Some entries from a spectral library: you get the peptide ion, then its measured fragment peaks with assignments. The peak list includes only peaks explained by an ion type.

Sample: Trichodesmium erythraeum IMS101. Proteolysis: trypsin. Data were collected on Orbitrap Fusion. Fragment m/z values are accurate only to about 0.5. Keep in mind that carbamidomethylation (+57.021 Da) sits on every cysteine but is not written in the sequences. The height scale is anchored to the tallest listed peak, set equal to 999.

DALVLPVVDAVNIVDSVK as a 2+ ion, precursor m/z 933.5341
> m/z 169.1 (144) (b2-H2O)
> m/z 187.1 (225) (b2)
> m/z 228.1 (71) (y2-H2O)
> m/z 272.1 (69) (a3)
> m/z 282.1 (77) (b3-H2O)
> m/z 300.1 (999) (b3)
> m/z 333.3 (94) (y3)
> m/z 371.1 (94) (a4)
> m/z 399.2 (456) (b4)
> m/z 400.2 (143) (b4 isotope)
> m/z 484.3 (88) (a5)
> m/z 547.3 (85) (y5)
> m/z 581.3 (151) (a6)
> m/z 660.4 (75) (y6)
> m/z 678.3 (96) (y13^2+)
> m/z 774.5 (230) (y7)
> m/z 775.4 (79) (y7 isotope)
> m/z 873.5 (70) (y8)
> m/z 944.4 (136) (y9)
> m/z 945.5 (72) (y9 isotope)
> m/z 1059.5 (133) (y10)
> m/z 1060.4 (75) (y10 isotope)
> m/z 1158.6 (185) (y11)
> m/z 1159.6 (120) (y11 isotope)
> m/z 1354.7 (339) (y13)
Reliability: almost certain, 99%

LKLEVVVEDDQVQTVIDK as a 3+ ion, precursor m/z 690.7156
> m/z 129.1 (328) (y1-H2O)
> m/z 147.1 (231) (y1)
> m/z 262.1 (592) (y2)
> m/z 375.2 (609) (y3)
> m/z 376.2 (147) (y3 isotope)
> m/z 474.3 (260) (y4)
> m/z 557.3 (169) (y5-H2O)
> m/z 575.4 (969) (y5)
> m/z 576.3 (326) (y5 isotope)
> m/z 583.3 (553) (b5)
> m/z 654.4 (207) (a6)
> m/z 682.4 (725) (b6)
> m/z 683.4 (373) (b6 isotope)
> m/z 685.4 (185) (y6-H2O)
> m/z 703.4 (999) (y6)
> m/z 704.4 (486) (y6 isotope)
> m/z 781.5 (409) (b7)
> m/z 802.4 (731) (y7)
> m/z 803.4 (310) (y7 isotope)
> m/z 910.5 (150) (b8)
> m/z 913.5 (227) (y8-NH3)
> m/z 914.4 (150) (y8-NH3 isotope)
Reliability: almost certain, 99%